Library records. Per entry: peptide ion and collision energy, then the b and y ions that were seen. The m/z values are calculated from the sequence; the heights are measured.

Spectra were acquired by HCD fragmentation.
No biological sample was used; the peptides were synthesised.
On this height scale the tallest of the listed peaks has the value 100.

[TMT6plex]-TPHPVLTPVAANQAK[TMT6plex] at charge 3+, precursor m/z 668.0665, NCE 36
BEGIN PEAKS
283.168; I=40 [b3(2+)]
331.218; I=17 [b1]
331.695; I=22 [b4(2+)]
376.276; I=37 [y1]
380.729; I=3 [y5(2+)]
381.229; I=65 [b5(2+)]
437.771; I=34 [b6(2+)]
447.313; I=48 [y2]
488.295; I=21 [b7(2+)]
514.309; I=7 [y8(2+)]
536.821; I=10 [b8(2+)]
565.330; I=100 [b3]
575.371; I=22 [y3]
586.355; I=13 [b9(2+)]
621.874; I=10 [b10(2+)]
657.393; I=3 [b11(2+)]
662.382; I=2 [b4]
689.414; I=28 [y4]
760.451; I=35 [y5]
761.451; I=18 [b5]
831.489; I=39 [y6]
874.535; I=14 [b6]
930.557; I=7 [y7]
975.582; I=13 [b7]
1027.610; I=47 [y8]
1128.657; I=11 [y9]
1241.741; I=6 [y10]
END PEAKS

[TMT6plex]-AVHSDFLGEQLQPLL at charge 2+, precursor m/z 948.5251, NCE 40
BEGIN PEAKS
245.186; I=33 [y2]
301.207; I=48 [b1]
342.239; I=31 [y3]
400.276; I=81 [b2]
500.277; I=38 [b7(2+)]
528.787; I=60 [b8(2+)]
537.335; I=60 [b3]
593.309; I=33 [b9(2+)]
624.367; I=19 [b4]
657.338; I=14 [b10(2+)]
739.394; I=100 [b5]
886.462; I=43 [b6]
999.546; I=24 [b7]
1056.568; I=14 [b8]
1185.610; I=21 [b9]
1313.669; I=12 [b10]
END PEAKS

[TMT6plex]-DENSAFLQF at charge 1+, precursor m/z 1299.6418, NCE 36
BEGIN PEAKS
345.197; I=34 [b1]
474.240; I=30 [b2]
588.283; I=42 [b3]
675.315; I=84 [b4]
746.352; I=100 [b5]
893.420; I=78 [b6]
1006.504; I=20 [b7]
1134.563; I=5 [b8]
END PEAKS

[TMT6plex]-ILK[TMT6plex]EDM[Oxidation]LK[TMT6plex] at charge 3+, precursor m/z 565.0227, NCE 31
BEGIN PEAKS
343.254; I=9 [b1]
376.276; I=9 [y1]
471.823; I=9 [b4(2+)]
529.337; I=100 [b5(2+)]
636.395; I=27 [y3]
675.907; I=9 [y7(2+)]
END PEAKS

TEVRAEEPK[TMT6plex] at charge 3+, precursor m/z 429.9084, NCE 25
BEGIN PEAKS
231.098; I=30 [b2]
237.168; I=73 [y2(2+)]
243.637; I=1 [b4(2+)]
343.677; I=7 [b6(2+)]
376.276; I=26 [y1]
408.198; I=10 [b7(2+)]
473.328; I=84 [y2]
479.780; I=9 [y6(2+)]
486.267; I=2 [b4]
529.314; I=100 [y7(2+)]
557.304; I=7 [b5]
593.835; I=26 [y8(2+)]
602.371; I=4 [y3]
686.347; I=22 [b6]
802.451; I=1 [y5]
815.389; I=29 [b7]
END PEAKS

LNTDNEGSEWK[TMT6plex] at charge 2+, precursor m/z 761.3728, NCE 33
BEGIN PEAKS
228.134; I=37 [b2]
329.182; I=11 [b3]
376.276; I=81 [y1]
444.209; I=9 [b4]
562.355; I=81 [y2]
687.294; I=4 [b6]
691.398; I=37 [y3]
778.430; I=32 [y4]
835.451; I=100 [y5]
964.494; I=28 [y6]
1078.537; I=14 [y7]
1193.564; I=12 [y8]
1294.611; I=7 [y9]
END PEAKS

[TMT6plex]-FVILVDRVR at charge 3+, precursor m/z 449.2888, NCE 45
BEGIN PEAKS
175.119; I=41 [y1]
215.648; I=26 [y3(2+)]
273.161; I=3 [y4(2+)]
274.187; I=21 [y2]
377.239; I=94 [b1]
379.238; I=5 [y6(2+)]
430.288; I=13 [y3]
435.780; I=5 [y7(2+)]
476.307; I=100 [b2]
536.839; I=2 [b7(2+)]
545.315; I=3 [y4]
589.391; I=37 [b3]
644.384; I=2 [y5]
702.475; I=9 [b4]
757.468; I=3 [y6]
870.552; I=4 [y7]
916.570; I=2 [b6]
END PEAKS

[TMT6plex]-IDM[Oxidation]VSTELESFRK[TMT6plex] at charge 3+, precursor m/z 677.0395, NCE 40
BEGIN PEAKS
266.692; I=4 [y2(2+)]
340.226; I=10 [y3(2+)]
343.254; I=44 [b1]
376.276; I=66 [y1]
383.742; I=55 [y4(2+)]
448.264; I=5 [y5(2+)]
458.281; I=100 [b2]
504.806; I=48 [y6(2+)]
532.377; I=3 [y2]
569.327; I=30 [y7(2+)]
605.317; I=17 [b3]
619.851; I=18 [y8(2+)]
663.367; I=21 [y9(2+)]
679.445; I=4 [y3]
704.385; I=22 [b4]
712.901; I=30 [y10(2+)]
766.477; I=15 [y4]
786.419; I=2 [y11(2+)]
791.417; I=6 [b5]
843.932; I=2 [y12(2+)]
892.465; I=4 [b6]
895.520; I=23 [y5]
1008.604; I=17 [y6]
1021.507; I=10 [b7]
1134.591; I=3 [b8]
1137.646; I=11 [y7]
1238.694; I=15 [y8]
1325.726; I=29 [y9]
1424.795; I=6 [y10]
END PEAKS

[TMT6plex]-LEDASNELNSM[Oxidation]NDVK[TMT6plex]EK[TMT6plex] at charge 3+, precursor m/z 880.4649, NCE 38
BEGIN PEAKS
343.254; I=30 [b1]
376.276; I=33 [y1]
431.792; I=4 [y3(2+)]
472.297; I=29 [b2]
481.326; I=26 [y4(2+)]
505.318; I=25 [y2]
538.839; I=3 [y5(2+)]
587.324; I=100 [b3]
595.861; I=3 [y6(2+)]
658.361; I=34 [b4]
745.393; I=27 [b5]
859.436; I=42 [b6]
862.576; I=13 [y3]
988.478; I=48 [b7]
1076.672; I=3 [y5]
1084.549; I=1 [y15(2+)]
1101.562; I=13 [b8]
1190.714; I=4 [y6]
1215.605; I=9 [b9]
1302.637; I=3 [b10]
END PEAKS

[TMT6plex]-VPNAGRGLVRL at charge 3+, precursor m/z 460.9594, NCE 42
BEGIN PEAKS
132.102; I=4 [y1]
288.203; I=4 [y2]
329.239; I=100 [b1]
387.271; I=10 [y3]
412.751; I=6 [b6(2+)]
421.272; I=1 [y8(2+)]
426.291; I=5 [b2]
441.261; I=13 [b7(2+)]
497.803; I=19 [b8(2+)]
500.355; I=3 [y4]
526.820; I=24 [y10(2+)]
540.334; I=32 [b3]
547.338; I=9 [b9(2+)]
557.377; I=18 [y5]
611.371; I=3 [b4]
668.393; I=6 [b5]
1052.632; I=2 [y10]
END PEAKS

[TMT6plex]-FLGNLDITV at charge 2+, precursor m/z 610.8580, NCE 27
BEGIN PEAKS
118.086; I=2 [y1]
219.134; I=62 [y2]
332.218; I=3 [y3]
377.239; I=3 [b1]
490.323; I=5 [b2]
547.344; I=3 [b3]
661.387; I=21 [b4]
774.471; I=12 [b5]
889.498; I=100 [b6]
1002.582; I=53 [b7]
1103.630; I=2 [b8]
END PEAKS